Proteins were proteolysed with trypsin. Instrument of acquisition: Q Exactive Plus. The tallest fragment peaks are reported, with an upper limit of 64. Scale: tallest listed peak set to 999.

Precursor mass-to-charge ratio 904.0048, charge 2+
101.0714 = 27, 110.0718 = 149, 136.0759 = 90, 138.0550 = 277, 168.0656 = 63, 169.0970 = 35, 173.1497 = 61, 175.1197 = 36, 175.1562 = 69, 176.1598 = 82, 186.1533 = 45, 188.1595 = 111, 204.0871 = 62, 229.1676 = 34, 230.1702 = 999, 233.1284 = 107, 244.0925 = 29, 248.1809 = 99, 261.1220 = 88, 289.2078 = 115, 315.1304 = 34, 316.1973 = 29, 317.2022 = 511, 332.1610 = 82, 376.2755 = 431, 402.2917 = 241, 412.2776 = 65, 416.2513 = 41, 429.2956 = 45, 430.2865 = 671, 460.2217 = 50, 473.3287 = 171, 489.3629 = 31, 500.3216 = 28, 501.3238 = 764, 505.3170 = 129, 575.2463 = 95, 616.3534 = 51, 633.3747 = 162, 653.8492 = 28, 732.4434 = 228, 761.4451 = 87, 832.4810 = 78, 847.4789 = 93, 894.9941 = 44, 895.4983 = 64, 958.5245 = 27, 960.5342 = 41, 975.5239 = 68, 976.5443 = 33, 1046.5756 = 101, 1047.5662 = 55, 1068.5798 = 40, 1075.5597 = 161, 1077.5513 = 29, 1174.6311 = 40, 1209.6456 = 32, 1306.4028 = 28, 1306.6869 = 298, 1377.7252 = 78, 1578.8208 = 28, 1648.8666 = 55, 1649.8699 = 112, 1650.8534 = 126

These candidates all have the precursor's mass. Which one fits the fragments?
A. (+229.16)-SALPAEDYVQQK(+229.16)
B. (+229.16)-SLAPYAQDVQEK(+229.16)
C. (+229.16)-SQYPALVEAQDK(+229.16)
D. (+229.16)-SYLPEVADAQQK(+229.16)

The answer is B. b and y ions with a match: 6 for A, 19 for B, 2 for C and 2 for D.

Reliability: confident, 99%
Fragment ions:
- immonium Q, 101.0714
- immonium Y, 136.0759
- AP internal, 169.0970
- whole tag, 230.1702
- PY-CO internal, 233.1284
- QD internal, 244.0925
- PY internal, 261.1220
- a1+, 289.2078
- AQD internal, 315.1304
- b1+, 317.2022
- APY internal, 332.1610
- y1+, 376.2755
- a2+, 402.2917
- b2-H2O+, 412.2776
- b2+, 430.2865
- PYAQ internal, 460.2217
- a3+, 473.3287
- b3+, 501.3238
- y2+, 505.3170
- PYAQD internal, 575.2463
- y3-NH3+, 616.3534
- y3+, 633.3747
- y9++, 653.8492
- y4+, 732.4434
- b5+, 761.4451
- b6+, 832.4810
- y5+, 847.4789
- p-H2O++, 894.9941
- p-NH3++, 895.4983
- b7+, 960.5342
- y6+, 975.5239
- y7+, 1046.5756
- a8+, 1047.5662
- b8+, 1075.5597
- b9+, 1174.6311
- y8+, 1209.6456
- y9+, 1306.6869
- y10+, 1377.7252